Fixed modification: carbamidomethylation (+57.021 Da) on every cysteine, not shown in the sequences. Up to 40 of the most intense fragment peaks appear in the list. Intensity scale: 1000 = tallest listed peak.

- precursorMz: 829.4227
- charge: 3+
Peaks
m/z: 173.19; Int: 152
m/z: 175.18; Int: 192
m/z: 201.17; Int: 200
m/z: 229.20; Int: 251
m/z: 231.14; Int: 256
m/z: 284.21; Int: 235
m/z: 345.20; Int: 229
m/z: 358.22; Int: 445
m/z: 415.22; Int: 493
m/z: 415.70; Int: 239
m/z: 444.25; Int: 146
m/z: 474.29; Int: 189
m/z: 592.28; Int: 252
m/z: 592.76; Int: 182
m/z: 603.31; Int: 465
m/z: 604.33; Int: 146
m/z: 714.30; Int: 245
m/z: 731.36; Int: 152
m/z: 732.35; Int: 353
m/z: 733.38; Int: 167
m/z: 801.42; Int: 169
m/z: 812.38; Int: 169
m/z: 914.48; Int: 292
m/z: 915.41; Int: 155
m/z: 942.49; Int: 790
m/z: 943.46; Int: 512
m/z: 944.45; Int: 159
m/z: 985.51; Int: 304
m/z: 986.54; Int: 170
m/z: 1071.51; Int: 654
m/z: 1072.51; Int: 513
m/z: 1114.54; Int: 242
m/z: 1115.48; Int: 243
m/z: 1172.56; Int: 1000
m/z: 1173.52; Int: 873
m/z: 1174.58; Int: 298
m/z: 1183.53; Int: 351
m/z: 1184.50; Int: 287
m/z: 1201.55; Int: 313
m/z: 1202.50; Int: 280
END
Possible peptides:
- LDEIKDSLAESITELPEEEAVR [secure, 99%]
Chemical formula: C106H176N26O42; Error: +1.1 ppm; Share of listed intensity explained: 85%; Taxon: Trichodesmium erythraeum; Stretches of unproven order: L1-D2, I4-S7, A20-V21
Fragment annotation:
| m/z | ion |
|---|---|
| 175.18 | y1 |
| 345.20 | y3 |
| 173.19 | y3(2+) |
| 474.29 | y4 |
| 603.31 | y5 |
| 732.35 | y6 |
| 415.22 | y7(2+) |
| 942.49 | y8 |
| 1071.51 | y9 |
| 1172.56 | y10 |
| 229.20 | b2 |
| 358.22 | b3 |
| 801.42 | b7 |
| 914.48 | b8 |
| 985.51 | b9 |
| 1114.54 | b10 |
| 1201.55 | b11 |
| 812.38 | y7-NH3 |
| 1183.53 | b11-H2O |
| 592.28 | b11-H2O(2+) |
| 201.17 | a2 |
| 714.30 | b6 or y6-H2O |
| 604.33 | y5 iso1 |
| 733.38 | y6 iso1 |
| 915.41 | b8 iso1 |
| 943.46 | y8 iso1 |
| 986.54 | b9 iso1 |
| 1072.51 | y9 iso1 |
| 1173.52 | y10 iso1 |
| 1184.50 | b11-H2O iso1 |
| 1202.50 | b11 iso1 |

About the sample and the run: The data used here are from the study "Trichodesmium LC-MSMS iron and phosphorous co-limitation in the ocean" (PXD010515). The sample material stems from Trichodesmium erythraeum IMS101. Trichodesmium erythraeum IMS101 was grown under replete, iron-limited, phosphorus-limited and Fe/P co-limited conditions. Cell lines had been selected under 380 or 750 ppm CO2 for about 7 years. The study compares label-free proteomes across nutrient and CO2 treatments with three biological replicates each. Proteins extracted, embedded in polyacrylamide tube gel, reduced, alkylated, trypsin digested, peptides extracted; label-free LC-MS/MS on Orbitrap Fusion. Protein cleavage by trypsin. The instrument used was Orbitrap Fusion. The fragment scans are low resolution (about ±0.5 m/z).